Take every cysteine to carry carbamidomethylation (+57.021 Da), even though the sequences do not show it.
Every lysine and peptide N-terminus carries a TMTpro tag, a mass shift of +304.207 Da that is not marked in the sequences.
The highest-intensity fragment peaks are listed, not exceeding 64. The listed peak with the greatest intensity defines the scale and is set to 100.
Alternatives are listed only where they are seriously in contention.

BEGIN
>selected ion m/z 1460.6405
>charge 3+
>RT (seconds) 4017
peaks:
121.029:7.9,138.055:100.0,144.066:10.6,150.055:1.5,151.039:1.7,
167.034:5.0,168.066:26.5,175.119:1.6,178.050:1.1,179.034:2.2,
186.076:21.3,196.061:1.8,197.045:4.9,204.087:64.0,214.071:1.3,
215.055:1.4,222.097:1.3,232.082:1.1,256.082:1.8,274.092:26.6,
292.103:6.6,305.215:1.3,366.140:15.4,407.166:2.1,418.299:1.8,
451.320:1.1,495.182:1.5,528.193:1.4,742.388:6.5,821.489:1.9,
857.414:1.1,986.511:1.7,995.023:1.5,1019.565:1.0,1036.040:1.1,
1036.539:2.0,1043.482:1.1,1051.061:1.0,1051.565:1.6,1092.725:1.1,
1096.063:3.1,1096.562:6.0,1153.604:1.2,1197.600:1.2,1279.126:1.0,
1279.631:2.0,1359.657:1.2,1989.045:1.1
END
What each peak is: 138.055 -> oxonium HexNAc fragment, 144.066 -> oxonium HexNAc fragment, 168.066 -> oxonium HexNAc-2H2O, 175.119 -> y1, 186.076 -> oxonium HexNAc-H2O, 204.087 -> oxonium HexNAc, 274.092 -> oxonium NeuAc-H2O, 292.103 -> oxonium NeuAc, 305.215 -> tag ion, 366.140 -> oxonium HexHexNAc, 418.299 -> b1, 528.193 -> oxonium Hex2HexNAc, 742.388 -> y5, 857.414 -> y6, 1043.482 -> y8, 1096.063 -> Y1(2+), 1096.562 -> Y1(2+) M+1, 1197.600 -> Y2(2+), 1359.657 -> Y4(2+)
Best hit: LANLTQGEDQYYLR, glycosylated (about 2392 Da of glycan, composition uncertain), highly likely
Neutral mass: 4378.900 Da

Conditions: Sample organism: Homo sapiens. Digest: trypsin. Data were collected with HCD fragmentation on Orbitrap Ascend.